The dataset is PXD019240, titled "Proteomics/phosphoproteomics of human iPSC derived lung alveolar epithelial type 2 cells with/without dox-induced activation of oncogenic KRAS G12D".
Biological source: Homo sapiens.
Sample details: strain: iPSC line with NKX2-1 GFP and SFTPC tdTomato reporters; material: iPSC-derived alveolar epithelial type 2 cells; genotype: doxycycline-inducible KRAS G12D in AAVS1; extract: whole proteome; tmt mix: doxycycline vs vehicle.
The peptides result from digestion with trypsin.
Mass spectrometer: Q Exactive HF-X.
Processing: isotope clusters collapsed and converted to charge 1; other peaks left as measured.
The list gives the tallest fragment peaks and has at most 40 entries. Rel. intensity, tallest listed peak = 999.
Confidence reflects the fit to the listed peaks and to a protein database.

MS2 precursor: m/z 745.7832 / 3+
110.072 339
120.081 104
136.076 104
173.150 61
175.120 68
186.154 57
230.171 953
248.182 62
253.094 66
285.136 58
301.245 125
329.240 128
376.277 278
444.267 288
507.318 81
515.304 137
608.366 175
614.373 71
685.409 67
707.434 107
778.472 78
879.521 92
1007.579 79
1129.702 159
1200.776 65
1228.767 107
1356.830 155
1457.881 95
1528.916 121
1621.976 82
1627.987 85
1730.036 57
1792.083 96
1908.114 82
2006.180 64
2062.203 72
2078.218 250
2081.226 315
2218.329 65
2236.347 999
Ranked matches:
- (tmt)-VDAVASK(tmt)VQTAVTMK(tmt) | firm
Calculated mass: 2234.3277 Da
Precursor error: +0.0 ppm
Explained intensity: 56%
Backbone bonds with an ion: 13 of 14
Protein's organism: Homo sapiens
Observed mass: 2234.328 Da
Residues whose order the peaks leave open: S6-K7
What each peak is:
* 230.171 = tag ion
* 301.245 = a1
* 329.240 = b1
* 376.277 = y1
* 444.267 = b2
* 507.318 = y2
* 515.304 = b3
* 608.366 = y3
* 614.373 = b4
* 685.409 = b5
* 707.434 = y4
* 778.472 = y5
* 879.521 = y6
* 1007.579 = y7
* 1129.702 = b7
* 1200.776 = a8
* 1228.767 = b8
* 1356.830 = b9
* 1457.881 = b10
* 1528.916 = b11
* 1621.976 = y11
* 1627.987 = b12
* 1792.083 = y13